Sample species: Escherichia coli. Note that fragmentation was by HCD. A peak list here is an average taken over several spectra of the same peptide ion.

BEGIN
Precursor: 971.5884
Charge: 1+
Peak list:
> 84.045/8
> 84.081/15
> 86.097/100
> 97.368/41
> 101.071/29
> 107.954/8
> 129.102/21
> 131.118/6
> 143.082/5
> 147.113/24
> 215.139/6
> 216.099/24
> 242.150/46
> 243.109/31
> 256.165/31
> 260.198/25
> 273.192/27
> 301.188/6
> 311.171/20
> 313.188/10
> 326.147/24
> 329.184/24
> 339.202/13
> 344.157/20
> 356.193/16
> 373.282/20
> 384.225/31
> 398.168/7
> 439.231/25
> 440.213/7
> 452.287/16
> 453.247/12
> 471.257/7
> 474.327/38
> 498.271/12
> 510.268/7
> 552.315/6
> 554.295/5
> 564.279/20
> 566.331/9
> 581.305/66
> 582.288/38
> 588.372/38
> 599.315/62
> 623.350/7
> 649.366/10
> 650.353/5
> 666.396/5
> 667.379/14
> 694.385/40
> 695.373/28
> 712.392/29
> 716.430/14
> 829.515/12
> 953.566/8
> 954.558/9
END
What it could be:
1. AALQNTILK, confident, 99%
Mods: none | Formula: C43H78N12O13 | Share of listed intensity explained: 75% | Bond coverage: 7 of 8 | Source protein: NADH-quinone oxidoreductase subunit C/D (nuoC, P33599) | Taxon: Escherichia coli
Peak annotations: 84.045 (immonium Q-NH3), 84.081 (immonium K-NH3), 86.097 (immonium L/I), 101.071 (immonium Q), 129.102 (y(1)-H2O), 143.082 (b(2)), 147.113 (y(1)), 215.139 (int(TI)), 216.099 (int(NT)), 242.150 (int(LQ)), 243.109 (int(QN)), 256.165 (b(3)), 260.198 (y(2)), 311.171 (int(NTI-H2O)), 313.188 (int(ALQ)), 326.147 (int(QNT-H2O)), 329.184 (int(NTI)), 344.157 (int(QNT)), 356.193 (int(LQN)), 373.282 (y(3)), 384.225 (b(4)), 474.327 (y(4)), 498.271 (b(5)), 581.305 (b(6)-H2O), 582.288 (b(6)-NH3), 588.372 (y(5)), 599.315 (b(6)), 694.385 (b(7)-H2O), 695.373 (b(7)-NH3), 716.430 (y(6)), 829.515 (y(7)), 954.558 (precursor-NH3)